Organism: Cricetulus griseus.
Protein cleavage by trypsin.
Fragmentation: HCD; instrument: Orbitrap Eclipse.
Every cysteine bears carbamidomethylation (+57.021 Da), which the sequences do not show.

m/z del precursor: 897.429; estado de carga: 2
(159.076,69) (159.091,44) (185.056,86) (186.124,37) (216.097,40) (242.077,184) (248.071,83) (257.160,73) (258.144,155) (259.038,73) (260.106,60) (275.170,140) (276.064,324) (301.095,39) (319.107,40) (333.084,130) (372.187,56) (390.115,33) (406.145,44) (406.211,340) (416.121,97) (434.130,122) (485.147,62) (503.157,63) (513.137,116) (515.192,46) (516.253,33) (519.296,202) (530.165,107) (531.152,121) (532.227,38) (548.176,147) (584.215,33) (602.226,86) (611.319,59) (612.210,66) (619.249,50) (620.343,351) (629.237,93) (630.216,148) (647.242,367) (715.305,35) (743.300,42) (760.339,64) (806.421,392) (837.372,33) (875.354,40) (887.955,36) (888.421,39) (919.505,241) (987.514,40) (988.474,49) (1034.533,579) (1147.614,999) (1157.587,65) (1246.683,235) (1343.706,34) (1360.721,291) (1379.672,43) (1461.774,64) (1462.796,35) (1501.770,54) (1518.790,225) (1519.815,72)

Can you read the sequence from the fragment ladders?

The 2+ precursor ion, m/z 897.429, has neutral mass 1792.843 Da.

The y-ion series, read from the C-terminus, with a start of 19.018 (water plus a proton):
y2 275.170: +256.152 = a gap consistent with K + Q
y3 406.211: +131.041 = M
y4 519.296: +113.085 = L/I
y5 620.343: +101.047 = T
y6 806.421: +186.078 = W
y7 919.505: +113.084 = L/I
y8 1034.533: +115.028 = D
y9 1147.614: +113.081 = L/I
y10 1246.683: +99.069 = V
y11 1360.721: +114.038 = N
y12 1461.774: +101.053 = T
y13 1518.790: +57.016 = G
Going from the last y ion to the whole peptide (MH+): 275.06 = a gap consistent with C(+57.02) + D

Start at 1.007 (a proton) and follow the b series from the N-terminus:
b2 276.064: +275.057 = a gap consistent with C(+57.02) + D
b3 333.084: +57.020 = G
b4 434.130: +101.046 = T
b5 548.176: +114.046 = N
b6 647.242: +99.066 = V
b8 875.354: +228.112 = a gap consistent with D + L/I, or E + V, or M + P

These steps get as far as <275.057>GTNVLDLWTLM<256.152>, leaving the gaps open. Any L could be I.

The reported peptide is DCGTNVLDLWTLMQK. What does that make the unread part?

The gap of 275.057 is DC(cam), calculated 275.058.
The gap of 256.152 is QK, calculated 256.154.
Its calculated mass is 1792.849 Da, and the precursor gives 1792.843.

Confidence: confident, 99%
Fragment assignments: 159.076 [int. GT]; 159.091 [Imm-W]; 216.097 [int. TN]; 248.071 [a2]; 257.160 [y2-H2O]; 258.144 [y2-NH3]; 260.106 [int. MQ]; 275.170 [y2]; 276.064 [b2]; 301.095 [int. CGT-H2O]; 319.107 [int. CGT]; 333.084 [b3]; 372.187 [int. GTNV]; 406.211 [y3]; 416.121 [b4-H2O]; 434.130 [b4]; 519.296 [y4]; 530.165 [b5-H2O]; 531.152 [b5-NH3]; 548.176 [b5]; 619.249 [a6]; 620.343 [y5]; 629.237 [b6-H2O]; 630.216 [b6-NH3]; 647.242 [b6]; 743.300 [b7-NH3]; 806.421 [y6]; 875.354 [b8]; 888.421 [precursor-H2O^2]; 919.505 [y7]; 1034.533 [y8]; 1147.614 [y9]; 1246.683 [y10]; 1343.706 [y11-NH3]; 1360.721 [y11]; 1461.774 [y12]; 1501.770 [y13-NH3]; 1518.790 [y13]